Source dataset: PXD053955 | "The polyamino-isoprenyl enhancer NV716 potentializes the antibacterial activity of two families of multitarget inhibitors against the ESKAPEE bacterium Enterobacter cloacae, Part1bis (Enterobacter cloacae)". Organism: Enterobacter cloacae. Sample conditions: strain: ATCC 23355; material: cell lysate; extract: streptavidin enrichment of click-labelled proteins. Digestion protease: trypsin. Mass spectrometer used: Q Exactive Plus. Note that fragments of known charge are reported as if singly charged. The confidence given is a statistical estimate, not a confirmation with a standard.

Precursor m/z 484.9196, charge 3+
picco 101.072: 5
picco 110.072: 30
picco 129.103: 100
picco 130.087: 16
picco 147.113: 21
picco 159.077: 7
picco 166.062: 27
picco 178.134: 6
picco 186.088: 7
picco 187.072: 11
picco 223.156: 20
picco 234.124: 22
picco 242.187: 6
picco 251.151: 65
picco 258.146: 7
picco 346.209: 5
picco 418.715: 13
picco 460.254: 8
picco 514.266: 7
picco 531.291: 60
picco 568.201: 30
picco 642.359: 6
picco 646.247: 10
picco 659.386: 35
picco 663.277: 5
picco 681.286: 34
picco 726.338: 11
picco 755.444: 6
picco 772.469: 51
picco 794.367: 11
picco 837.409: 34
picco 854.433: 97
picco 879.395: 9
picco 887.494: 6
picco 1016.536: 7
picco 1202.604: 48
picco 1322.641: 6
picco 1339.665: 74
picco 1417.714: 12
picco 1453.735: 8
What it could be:
* LHGEEDLKANAQK: almost certain
Modified residues: none; Molecular formula: C61H101N19O22; Precursor mass error: +0.1 ppm; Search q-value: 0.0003; Protein match: Anthranilate phosphoribosyltransferase (trpD, A0A3R8Z0A7); Position in protein: 498-510; Stretches of unproven order: G3-E4, A11-Q12
Assignments: y(1)-H2O at 129.103, y(12) at 1339.665, b(2) at 251.151, y(5) at 531.291, y(7) at 772.469, y(11) at 1202.604, y(6) at 659.386, b(6) at 681.286, immonium H at 110.072, y(1) at 147.113, a(2) at 223.156, y(1)-NH3 at 130.087, b(7) at 794.367, internal GE at 187.072, y(4) at 460.254, internal AN at 186.088, y(2)-NH3 at 258.146, y(5)-NH3 at 514.266, y(9) at 1016.536, internal GE-CO at 159.077, y(8) at 887.494, internal LK at 242.187, y(7)-NH3 at 755.444, y(12)-NH3 at 1322.641, y(6)-NH3 at 642.359, y(3) at 346.209, immonium Q at 101.072, b(6)-H2O at 663.277